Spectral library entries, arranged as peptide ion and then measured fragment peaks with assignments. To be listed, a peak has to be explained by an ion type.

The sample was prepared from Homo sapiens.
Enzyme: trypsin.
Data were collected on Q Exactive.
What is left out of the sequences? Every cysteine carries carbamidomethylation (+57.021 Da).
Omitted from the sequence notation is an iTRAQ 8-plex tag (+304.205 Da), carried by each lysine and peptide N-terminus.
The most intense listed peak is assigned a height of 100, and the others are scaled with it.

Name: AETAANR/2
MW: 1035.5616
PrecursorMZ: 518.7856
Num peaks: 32
112.087 21 Imm-R-NH3
157.108 5 y1-H2O
158.092 30 y1-NH3
175.119 100 y1
244.129 3 int TAA
272.135 34 y2-NH3
284.124 14 int ETA-H2O
289.161 10 y2
302.135 11 int ETA
305.210 9 cleaved tag
343.173 16 y3-NH3
348.251 5 a1
360.199 20 y3
373.170 5 int ETAA
376.247 65 b1
414.210 10 y4-NH3
431.239 18 y4
477.294 4 a2
505.289 31 b2
509.778 5 precursor-H2O²⁺
510.277 14 precursor-NH3²⁺
514.269 4 y5-H2O
515.260 5 y5-NH3
532.283 78 y5
588.326 15 b3-H2O
606.336 26 b3
643.316 13 y6-H2O
659.363 4 b4-H2O
661.325 44 y6
677.377 28 b4
748.408 17 b5
862.452 5 b6
Confidence: secure

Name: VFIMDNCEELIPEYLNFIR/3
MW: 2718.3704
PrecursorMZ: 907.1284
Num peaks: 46
102.056 16 Imm-E
104.053 15 Imm-M
133.043 9 Imm-C(cam)
136.076 26 Imm-Y
175.120 25 y1
199.109 16 int PE-CO
215.139 3 int EL-CO
227.103 21 int PE
228.134 4 int LN
230.078 3 int DN
241.082 7 int EE-H2O
243.133 3 int EL
247.075 3 int MD
259.093 14 int EE
271.176 3 y2-NH3
290.081 4 int CE
305.210 16 cleaved tag
361.119 3 int MDN
375.202 3 int LNF
390.166 14 int PEY
404.278 53 b1
419.123 9 int CEE
435.272 3 y3
523.354 4 a2
526.277 4 y8²⁺
532.291 9 y4-NH3
549.313 8 y4
551.347 40 b2
617.294 3 int PEYLN
662.393 8 y5
664.431 50 b3
764.359 4 int PEYLNF
795.470 22 b4
808.444 3 y6-NH3
825.460 26 y6
910.502 14 b5
936.497 3 y7-H2O
954.504 11 y7
1024.542 12 b6
1034.538 4 y8-NH3
1051.559 100 y8
1164.642 10 y9
1184.576 3 b7
1277.714 3 y10
1313.607 3 b8
1442.634 8 b9
Confidence: secure

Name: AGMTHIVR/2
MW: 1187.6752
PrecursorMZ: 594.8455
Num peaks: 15
110.072 100 Imm-H
112.087 9 Imm-R-NH3
158.093 13 y1-NH3
175.119 68 y1
376.246 21 b1
401.710 11 b5²⁺
433.267 8 b2
536.316 5 a3
564.306 7 b3
625.382 6 y5
647.336 6 b4-H2O
665.357 9 b4
784.409 13 b5-H2O
802.418 5 b5
813.439 11 y7
Confidence: secure